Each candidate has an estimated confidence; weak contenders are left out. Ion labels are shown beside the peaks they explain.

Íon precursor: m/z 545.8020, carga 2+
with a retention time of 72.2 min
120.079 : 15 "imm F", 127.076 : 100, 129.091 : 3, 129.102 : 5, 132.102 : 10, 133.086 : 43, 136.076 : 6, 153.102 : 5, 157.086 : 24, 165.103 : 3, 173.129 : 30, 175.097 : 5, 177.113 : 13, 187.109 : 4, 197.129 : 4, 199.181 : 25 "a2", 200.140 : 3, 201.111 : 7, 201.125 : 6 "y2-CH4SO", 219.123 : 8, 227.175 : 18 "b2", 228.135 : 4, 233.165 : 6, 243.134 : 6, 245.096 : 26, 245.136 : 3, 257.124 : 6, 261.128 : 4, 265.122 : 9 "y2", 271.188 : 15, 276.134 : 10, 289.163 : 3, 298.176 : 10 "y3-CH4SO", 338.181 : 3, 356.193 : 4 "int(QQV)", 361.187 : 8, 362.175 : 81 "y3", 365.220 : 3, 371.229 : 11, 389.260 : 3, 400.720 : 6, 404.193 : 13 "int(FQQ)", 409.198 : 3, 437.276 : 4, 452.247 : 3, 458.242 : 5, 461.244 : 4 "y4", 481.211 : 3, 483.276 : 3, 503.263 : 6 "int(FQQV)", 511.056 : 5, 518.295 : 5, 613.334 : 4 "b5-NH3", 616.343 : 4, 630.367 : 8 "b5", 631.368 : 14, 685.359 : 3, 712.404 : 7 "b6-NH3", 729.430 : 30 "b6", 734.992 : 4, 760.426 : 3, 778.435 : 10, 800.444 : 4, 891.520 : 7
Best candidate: LLFQQVPM(+15.99)V (near certain, 98%)
Formula: C51H83N11O13S; Cleavages seen: 4 of 8; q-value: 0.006; Observed mass: 1089.589 Da; Residues the ladder does not order: F3-Q5, M8-V9

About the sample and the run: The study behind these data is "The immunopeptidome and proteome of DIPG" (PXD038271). Sample origin: Homo sapiens. Immunopeptidomics of patient-derived diffuse intrinsic pontine glioma (DIPG) cell lines to find HLA class I-presented peptide targets for immunotherapy. Four HLA-A*02:01-positive cell lines were lysed and HLA complexes captured sequentially, first with the anti-HLA-A2 antibody BB7.2, then with the pan class I antibody W6/32, giving one run per antibody per line. Sample conditions: strain: SU-DIPG35; material: cultured cells; health: diffuse intrinsic pontine glioma; medium: tumor stem medium; extract: HLA-A2 peptide pull-down (BB7.2); method: Q Exactive Plus, nanoLC-MS/MS DDA. Protease digestion: not performed.